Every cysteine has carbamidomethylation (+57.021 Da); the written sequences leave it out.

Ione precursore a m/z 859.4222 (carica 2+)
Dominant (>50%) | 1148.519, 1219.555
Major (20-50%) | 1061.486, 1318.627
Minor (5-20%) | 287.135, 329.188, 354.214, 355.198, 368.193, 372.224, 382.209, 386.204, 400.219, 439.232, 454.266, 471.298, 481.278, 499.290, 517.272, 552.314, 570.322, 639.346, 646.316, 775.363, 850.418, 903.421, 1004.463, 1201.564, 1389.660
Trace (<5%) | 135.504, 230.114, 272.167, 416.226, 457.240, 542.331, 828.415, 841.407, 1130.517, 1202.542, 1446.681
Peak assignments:
ion	m/z
y4	416.226
y5 +T	517.272
y6 +E	646.316
y7 +E	775.363
y8 +Q	903.421
y9 +T	1004.463
y10 +G	1061.486
y11 +S	1148.519
y12 +A	1219.555
y13 +V	1318.627
b3 +LGT	272.167
b4 +G	329.188
b5 +A	400.219
b6 +V	499.290
b7 +A	570.322
b13	1201.564
b15 +TS	1389.660
b16 +G	1446.681
y11-H2O	1130.517
y12-NH3	1202.542
b5-H2O	382.209
b6-H2O	481.278
b7-H2O	552.314
b8-H2O	639.346
a5	372.224
a6	471.298
a7	542.331
p-H2O^2+	850.418
TQ internal	230.114
GTQ internal	287.135
Suggested sequence: LGTGAVASGTQEETSGPR
Assignment confidence: 0.99
PTMs: none
Elemental formula: C69H116N22O29
Monoisotopic mass: 1716.8279 Da
Mass error: +1.2 ppm
Bonds covered: 14 of 17
Measured neutral mass: 1716.830 Da
Cleavage: one end was not made by the enzyme

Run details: Sample details: run type: standard; material: synthetic tryptic peptide pool. These are HCD spectra acquired on Orbitrap Fusion ETD. No biological sample was used; the peptides were synthesised.